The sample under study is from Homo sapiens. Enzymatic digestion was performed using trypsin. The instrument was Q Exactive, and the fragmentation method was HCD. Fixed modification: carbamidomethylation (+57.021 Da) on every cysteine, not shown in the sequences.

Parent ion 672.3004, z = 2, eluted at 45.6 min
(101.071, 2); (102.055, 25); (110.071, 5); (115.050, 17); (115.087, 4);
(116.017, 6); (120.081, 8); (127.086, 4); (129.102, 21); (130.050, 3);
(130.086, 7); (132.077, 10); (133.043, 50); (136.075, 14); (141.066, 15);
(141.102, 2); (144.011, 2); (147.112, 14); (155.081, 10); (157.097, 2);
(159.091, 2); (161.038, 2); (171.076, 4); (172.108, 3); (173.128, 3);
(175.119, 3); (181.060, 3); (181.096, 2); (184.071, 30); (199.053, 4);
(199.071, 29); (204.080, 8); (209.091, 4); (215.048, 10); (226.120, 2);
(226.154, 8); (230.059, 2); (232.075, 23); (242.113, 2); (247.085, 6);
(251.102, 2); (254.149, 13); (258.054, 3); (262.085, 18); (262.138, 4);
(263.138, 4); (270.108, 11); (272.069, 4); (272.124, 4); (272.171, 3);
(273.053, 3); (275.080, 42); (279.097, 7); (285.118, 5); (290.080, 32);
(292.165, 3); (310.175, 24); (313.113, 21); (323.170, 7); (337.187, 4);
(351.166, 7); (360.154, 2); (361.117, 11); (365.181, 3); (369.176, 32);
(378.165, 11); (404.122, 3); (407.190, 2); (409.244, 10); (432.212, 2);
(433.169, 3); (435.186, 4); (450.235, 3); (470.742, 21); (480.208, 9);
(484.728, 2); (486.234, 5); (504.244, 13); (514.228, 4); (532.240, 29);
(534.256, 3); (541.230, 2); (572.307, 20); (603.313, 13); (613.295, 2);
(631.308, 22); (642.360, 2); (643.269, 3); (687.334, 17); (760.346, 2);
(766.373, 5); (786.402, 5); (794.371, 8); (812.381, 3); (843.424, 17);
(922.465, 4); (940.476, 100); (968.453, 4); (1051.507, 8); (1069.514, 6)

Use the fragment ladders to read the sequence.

The precursor ion at m/z 672.3004 carries charge 2+, so its neutral mass is 1342.586 Da.

Beginning at water plus a proton (19.018), read the y ions from the C-terminus:
y1 147.112: +128.094 = K
y2 310.175: +163.063 = Y
y3 409.244: +99.069 = V
y4 572.307: +163.063 = Y
y5 687.334: +115.027 = D
y6 786.402: +99.068 = V
y7 843.424: +57.022 = G
y8 940.476: +97.052 = P
y9 1069.514: +129.038 = E
Remainder from the last y ion to MH+: 274.08 = a gap consistent with C(+57.02) + N

Starting from a proton (1.007), the b series reads from the N-terminus:
b? 115.050: +114.043 = tentatively N, or G + G
b? 275.080: +160.030 = C(+57.02)
b? 404.122: +129.042 = E

So far the sequence reads (114.043 Da)CEPGVDYVYK, with masses in place of the unread parts.

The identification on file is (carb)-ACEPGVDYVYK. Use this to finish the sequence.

(carb)-A weighs 114.043, for the gap of 114.043.
Total: 1342.586 Da calculated, 1342.586 Da from the precursor.

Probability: 85%
Peak annotations:
| m/z | ion |
|---|---|
| 102.055 | immonium E |
| 115.050 | b(1) |
| 129.102 | y(1)-H2O |
| 130.086 | y(1)-NH3 |
| 133.043 | immonium C(cam) |
| 136.075 | immonium Y |
| 147.112 | y(1) |
| 247.085 | a(2) |
| 254.149 | int. PGV |
| 272.124 | int. GVD |
| 275.080 | b(2) |
| 292.165 | y(2)-H2O |
| 310.175 | y(2) |
| 369.176 | int. PGVD |
| 378.165 | int. VDY |
| 404.122 | b(3) |
| 409.244 | y(3) |
| 435.186 | int. GVDY |
| 470.742 | y(8)++ |
| 532.240 | int. PGVDY |
| 541.230 | int. DYVY |
| 572.307 | y(4) |
| 631.308 | int. PGVDYV |
| 687.334 | y(5) |
| 786.402 | y(6) |
| 843.424 | y(7) |
| 922.465 | y(8)-H2O |
| 940.476 | y(8) |
| 1051.507 | y(9)-H2O |
| 1069.514 | y(9) |